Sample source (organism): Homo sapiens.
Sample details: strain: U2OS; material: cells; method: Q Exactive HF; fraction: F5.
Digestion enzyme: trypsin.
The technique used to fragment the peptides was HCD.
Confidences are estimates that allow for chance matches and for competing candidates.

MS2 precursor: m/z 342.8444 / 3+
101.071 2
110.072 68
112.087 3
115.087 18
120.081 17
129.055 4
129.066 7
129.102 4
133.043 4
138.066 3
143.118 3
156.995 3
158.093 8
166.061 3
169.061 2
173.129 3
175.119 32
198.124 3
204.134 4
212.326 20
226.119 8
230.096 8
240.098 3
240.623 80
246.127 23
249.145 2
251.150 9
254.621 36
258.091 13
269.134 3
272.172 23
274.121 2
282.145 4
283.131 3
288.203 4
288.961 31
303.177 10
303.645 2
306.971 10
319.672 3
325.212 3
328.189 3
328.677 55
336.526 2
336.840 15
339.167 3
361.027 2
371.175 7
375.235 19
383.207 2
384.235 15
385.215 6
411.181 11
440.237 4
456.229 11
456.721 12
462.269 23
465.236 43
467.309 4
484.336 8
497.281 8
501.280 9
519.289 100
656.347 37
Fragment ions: 175.119 = y1 +R, 288.203 = y2 +L, 375.235 = y3 +S, 462.269 = y4 +S, 519.289 = y5 +G, 656.347 = y6 +H, 328.677 = y6²⁺, 385.215 = y7²⁺ +L, 465.236 = y8²⁺ +C[Carbamidomethyl], 258.091 = b2 +PC[Carbamidomethyl], 371.175 = b3 +L, 254.621 = b4²⁺ +H, 283.131 = b5²⁺ +G, 158.093 = y1-NH3, 501.280 = y5-H2O, 319.672 = y6-H2O²⁺, 456.229 = y8-H2O²⁺, 456.721 = y8-NH3²⁺, 230.096 = a2, 336.840 = parent-H2O³⁺, 246.127 = int C[Carbamidomethyl]L-CO, 251.150 = int LH, 274.121 = int C[Carbamidomethyl]L, 411.181 = int C[Carbamidomethyl]LH, 110.072 = imm H, 112.087 = imm R-NH3, 133.043 = imm C(cam)
Plausible peptides:
* PC[Carbamidomethyl]LHGSSLR (99%)
Calculated monoisotopic mass: 1025.5076 Da
Matched intensity: 63%
Bonds covered: 8 of 8
Measured neutral mass: 1025.511 Da
Residues whose order the peaks leave open: none